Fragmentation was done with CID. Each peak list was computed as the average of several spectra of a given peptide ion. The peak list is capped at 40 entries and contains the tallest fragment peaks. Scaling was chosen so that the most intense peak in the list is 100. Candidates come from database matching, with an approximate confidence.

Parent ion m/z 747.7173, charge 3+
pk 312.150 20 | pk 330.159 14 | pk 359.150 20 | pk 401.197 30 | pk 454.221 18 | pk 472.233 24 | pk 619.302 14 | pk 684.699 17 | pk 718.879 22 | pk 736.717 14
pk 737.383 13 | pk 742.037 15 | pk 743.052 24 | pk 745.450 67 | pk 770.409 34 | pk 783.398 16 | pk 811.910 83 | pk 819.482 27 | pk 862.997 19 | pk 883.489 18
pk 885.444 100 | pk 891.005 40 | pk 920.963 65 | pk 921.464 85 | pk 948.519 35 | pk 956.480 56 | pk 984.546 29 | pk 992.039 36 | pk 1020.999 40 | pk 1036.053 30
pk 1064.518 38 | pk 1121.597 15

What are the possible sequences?
LSEAAFGEAMLHTIGYIYVR
Match probability: 99%

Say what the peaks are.
312.150	b3-H2O+
330.159	b3+
359.150	internal SEAA
401.197	b4+
454.221	b5-H2O+
472.233	b5+
619.302	b6+
718.879	y12++
742.037	precursor-NH3+++
770.409	y6+
783.398	y13++
811.910	y14++
883.489	y7+
885.444	y15++
920.963	y16++
921.464	y16++ isotope
956.480	y17++
984.546	y8+
1020.999	y18++
1064.518	y19++
1121.597	y9+